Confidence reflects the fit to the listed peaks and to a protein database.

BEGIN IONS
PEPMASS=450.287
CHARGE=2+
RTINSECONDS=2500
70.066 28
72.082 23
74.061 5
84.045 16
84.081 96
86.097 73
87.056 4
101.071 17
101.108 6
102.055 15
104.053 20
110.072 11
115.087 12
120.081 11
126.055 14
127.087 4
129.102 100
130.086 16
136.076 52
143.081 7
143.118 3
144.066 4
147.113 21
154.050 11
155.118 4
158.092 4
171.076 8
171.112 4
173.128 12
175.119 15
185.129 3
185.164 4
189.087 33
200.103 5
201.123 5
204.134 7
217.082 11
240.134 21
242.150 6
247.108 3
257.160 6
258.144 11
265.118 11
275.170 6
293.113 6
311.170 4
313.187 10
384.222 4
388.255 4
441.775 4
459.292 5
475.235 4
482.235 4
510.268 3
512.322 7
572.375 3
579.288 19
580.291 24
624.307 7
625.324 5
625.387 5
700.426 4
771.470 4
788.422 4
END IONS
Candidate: KAQLALQK
Confidence: 0.99
Modifications: none
Monoisotopic mass: 898.5600 Da
Share of listed intensity explained: 45%
Bonds covered: 6 of 7
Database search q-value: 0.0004
Observed mass: 898.559 Da
Order not shown by the fragments: A2-Q3
Peak annotations: 147.113 -> y1, 275.170 -> y2, 388.255 -> y3, 459.292 -> y4, 572.375 -> y5, 771.470 -> y7, 512.322 -> b5, 129.102 -> y1-H2O, 130.086 -> y1-NH3, 257.160 -> y2-H2O, 258.144 -> y2-NH3, 311.170 -> b3-NH3, 101.108 -> a1, 441.775 -> precursor-NH3 2+, 84.045 -> immonium Q-NH3, 84.081 -> immonium K-NH3, 86.097 -> immonium L/I, 101.071 -> immonium Q

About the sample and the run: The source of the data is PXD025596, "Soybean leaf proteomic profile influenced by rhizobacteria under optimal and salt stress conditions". The origin of the sample is Glycine max. Proteins were subjected to digestion with trypsin. Note that the instrument was Q Exactive HF.